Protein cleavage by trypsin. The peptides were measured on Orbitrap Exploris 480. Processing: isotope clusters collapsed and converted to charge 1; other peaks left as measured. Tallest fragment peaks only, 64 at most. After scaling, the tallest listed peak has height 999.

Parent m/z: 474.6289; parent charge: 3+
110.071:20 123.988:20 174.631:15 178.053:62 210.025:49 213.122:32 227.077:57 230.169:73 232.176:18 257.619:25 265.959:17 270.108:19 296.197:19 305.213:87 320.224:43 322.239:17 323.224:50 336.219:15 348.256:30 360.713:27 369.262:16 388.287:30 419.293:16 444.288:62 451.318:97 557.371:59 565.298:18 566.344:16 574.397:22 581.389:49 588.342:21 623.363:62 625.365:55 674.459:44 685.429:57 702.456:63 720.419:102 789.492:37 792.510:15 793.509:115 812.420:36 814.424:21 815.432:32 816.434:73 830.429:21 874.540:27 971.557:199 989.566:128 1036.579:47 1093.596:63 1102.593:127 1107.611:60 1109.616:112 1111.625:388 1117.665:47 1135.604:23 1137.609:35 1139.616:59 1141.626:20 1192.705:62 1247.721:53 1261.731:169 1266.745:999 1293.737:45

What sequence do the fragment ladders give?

Neutral precursor mass: 1420.865 Da, from m/z 474.6289 at charge 3+.

y ladder, read from the C-terminal end, beginning with water plus a proton (19.018):
y1 451.318: +432.300 = K(+304.21)
y2 566.344: +115.026 = D
y3 623.363: +57.019 = G
y4 720.419: +97.056 = P
MH+ - last y ion: 701.45 = a gap (residues unknown)

b ions, from the N-terminus, starting at a proton (1.007):
b2 574.397: +573.390 = a mass that would fit L/I + R, after taking off the terminal +304.21
b3 702.456: +128.059 = Q
b 971.557: +269.101 = a gap (residues unknown)
Subtract the last b ion from the whole peptide (MH+, less water): 432.30 = K(+304.21)

Reading, N- to C-terminus: {573.390}QPGDK(tmtpro) (unresolved stretches are given as masses).

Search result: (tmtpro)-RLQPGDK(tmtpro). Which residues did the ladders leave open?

The gap of 573.390 is (tmtpro)-RL, calculated 573.392.
The peptide's calculated mass is 1420.865 Da.

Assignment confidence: 95%
Matched peaks: 305.213 is tag ion, 360.713 is y4^2, 451.318 is y1, 557.371 is b2-NH3, 566.344 is y2, 574.397 is b2, 623.363 is y3, 674.459 is a3, 685.429 is b3-NH3, 702.456 is b3, 720.419 is y4, 971.557 is b6